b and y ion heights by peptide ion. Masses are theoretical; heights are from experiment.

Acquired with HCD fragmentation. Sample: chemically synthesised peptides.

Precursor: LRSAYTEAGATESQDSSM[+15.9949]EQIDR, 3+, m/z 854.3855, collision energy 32
175.119   69 [y1]
290.146   91 [y2]
403.230   54 [y3]
475.241   34 [b9^2]
531.289   35 [y4]
561.283   27 [b11^2]
591.325   30 [b5]
660.331   57 [y5]
692.373   31 [b6]
807.367   29 [y6]
821.415   74 [b7]
892.452   66 [b8]
894.399   39 [y7]
949.474   66 [b9]
981.431   55 [y8]
1020.511   100 [b10]
1096.458   96 [y9]
1121.559   34 [b11]
1250.601   58 [b12]
1311.548   34 [y11]

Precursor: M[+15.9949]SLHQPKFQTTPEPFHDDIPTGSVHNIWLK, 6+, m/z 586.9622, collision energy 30
147.113   38 [y1]
235.075   6 [b2]
260.197   18 [y2]
307.142   7 [b5^2]
348.159   6 [b3]
371.855   3 [b9^3]
405.538   9 [b10^3]
405.735   20 [y6^2]
417.900   26 [y11^3]
439.220   6 [b11^3]
446.276   12 [y3]
455.269   6 [y7^2]
485.218   15 [b4]
498.785   5 [y8^2]
527.296   21 [y9^2]
557.279   20 [b9^2]
577.819   31 [y10^2]
577.965   28 [y15^3]
607.803   35 [b10^2]
613.276   17 [b5]
626.346   86 [y11^2]
626.988   8 [y16^3]
658.327   21 [b11^2]
659.339   100 [y17^3]
673.403   14 [y5]
682.888   6 [y12^2]
702.353   12 [y18^3]
718.330   18 [b18^3]
734.704   68 [y19^3]
797.915   10 [y14^2]
810.462   22 [y6]
866.444   16 [y15^2]
988.505   14 [y17^2]
1053.584   6 [y9]
1154.632   6 [y10]
1251.684   10 [y11]

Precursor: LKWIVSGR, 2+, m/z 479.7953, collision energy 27
175.119   1 [y1]
232.140   1 [y2]
242.186   23 [b2]
319.172   5 [y3]
359.206   1 [y6^2]
418.241   15 [y4]
423.253   18 [y7^2]
428.266   11 [b3]
531.325   25 [y5]
541.350   2 [b4]
640.418   1 [b5]
717.404   100 [y6]
727.450   1 [b6]
845.499   1 [y7]

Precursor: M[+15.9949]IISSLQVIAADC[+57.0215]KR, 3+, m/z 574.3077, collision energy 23
175.119   2 [y1]
261.127   25 [b2]
374.211   18 [b3]
548.275   28 [b5]
578.271   3 [y4]
587.324   4 [y10^2]
630.840   16 [y11^2]
649.309   5 [y5]
674.356   65 [y12^2]
720.346   18 [y6]
730.898   100 [y13^2]
787.440   7 [y14^2]
789.417   4 [b7]
833.430   9 [y7]
932.498   5 [y8]

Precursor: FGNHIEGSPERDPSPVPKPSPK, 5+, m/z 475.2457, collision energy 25
147.113   6 [y1]
186.120   100 [y5^3]
244.166   4 [y2]
327.203   12 [y6^2]
345.206   7 [y10^3]
425.263   5 [y8^2]
428.250   9 [y4]
447.206   5 [b12^3]
456.199   3 [b4]
508.567   15 [b14^3]
510.947   6 [y14^3]
517.306   16 [y10^2]
558.965   7 [y16^3]
574.819   6 [y11^2]
601.979   5 [y17^3]
653.398   34 [y6]
762.347   9 [b14^2]
849.519   3 [y8]

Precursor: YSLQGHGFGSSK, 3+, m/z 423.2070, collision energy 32
147.113   63 [y1]
234.145   21 [y2]
251.103   29 [b2]
321.177   6 [y3]
360.177   25 [y7^2]
378.198   32 [y4]
388.688   28 [y8^2]
452.717   33 [y9^2]
492.245   11 [b4]
509.259   57 [y10^2]
525.267   18 [y5]
552.775   100 [y11^2]
582.288   79 [y6]
719.347   30 [y7]
776.369   89 [y8]
904.427   21 [y9]

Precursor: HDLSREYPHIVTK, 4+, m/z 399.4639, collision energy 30
147.113   25 [y1]
230.660   3 [y4^2]
248.160   48 [y2]
253.093   22 [b2]
305.159   4 [b5^2]
347.229   30 [y3]
347.716   4 [y6^2]
366.177   2 [b3]
369.680   24 [b6^2]
379.181   35 [b9^3]
416.876   10 [b10^3]
448.254   2 [y11^3]
449.898   3 [b11^3]
451.212   94 [b7^2]
460.313   20 [y4]
483.581   3 [b12^3]
486.596   8 [y12^3]
499.738   76 [b8^2]
568.268   100 [b9^2]
597.372   3 [y5]
615.336   2 [y10^2]
624.810   6 [b10^2]
694.425   3 [y6]
738.353   5 [b6]
901.416   23 [b7]
998.469   7 [b8]